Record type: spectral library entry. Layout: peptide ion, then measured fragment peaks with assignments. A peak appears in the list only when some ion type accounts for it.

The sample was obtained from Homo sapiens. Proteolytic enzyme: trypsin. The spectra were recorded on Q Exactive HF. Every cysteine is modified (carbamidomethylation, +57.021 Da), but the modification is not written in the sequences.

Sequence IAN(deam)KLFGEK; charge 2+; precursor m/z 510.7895
102.054 ... 11% <E immonium>
120.080 ... 51% <F immonium>
129.102 ... 100% <y(1)-H2O>
130.086 ... 26% <y(1)-NH3>
147.112 ... 43% <y(1)>
157.133 ... 20% <a(2)>
185.128 ... 10% <b(2)>
258.145 ... 5% <y(2)-H2O>
333.177 ... 6% <y(3)>
454.242 ... 7% <y(8)²⁺>
480.245 ... 10% <y(4)>
593.325 ... 9% <y(5)>
836.438 ... 13% <y(7)>
907.482 ... 16% <y(8)>
P(correct): 0.99

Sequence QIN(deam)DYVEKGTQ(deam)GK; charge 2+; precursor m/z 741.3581
101.071 ... 15% <a(1)>
102.055 ... 10% <E immonium>
129.102 ... 100% <y(1)-H2O>
130.086 ... 28% <y(1)-NH3>
136.075 ... 56% <Y immonium>
147.112 ... 54% <y(1)>
186.123 ... 16% <y(2)-H2O>
187.107 ... 9% <y(2)-NH3>
204.134 ... 44% <y(2)>
214.155 ... 72% <a(2)>
224.139 ... 12% <b(2)-H2O>
225.122 ... 15% <b(2)-NH3>
231.060 ... 10% <internal-N(deam)D>
242.149 ... 15% <b(2)>
315.166 ... 14% <y(3)-H2O>
333.175 ... 9% <y(3)>
339.165 ... 13% <b(3)-H2O>
340.151 ... 14% <b(3)-NH3>
394.124 ... 10% <internal-N(deam)DY>
454.191 ... 18% <b(4)-H2O>
455.176 ... 41% <b(4)-NH3>
491.245 ... 40% <y(5)>
505.759 ... 14% <y(9)²⁺>
563.272 ... 9% <y(10)²⁺>
617.257 ... 8% <b(5)-H2O>
618.240 ... 16% <b(5)-NH3>
619.342 ... 33% <y(6)>
620.784 ... 9% <y(11)²⁺>
730.377 ... 13% <y(7)-H2O>
732.353 ... 65% <p-H2O²⁺>
732.850 ... 68% <p-NH3²⁺>
748.382 ... 39% <y(7)>
847.452 ... 34% <y(8)>
1010.519 ... 17% <y(9)>
1125.534 ... 12% <y(10)>
1240.565 ... 41% <y(11)>
P(correct): 0.99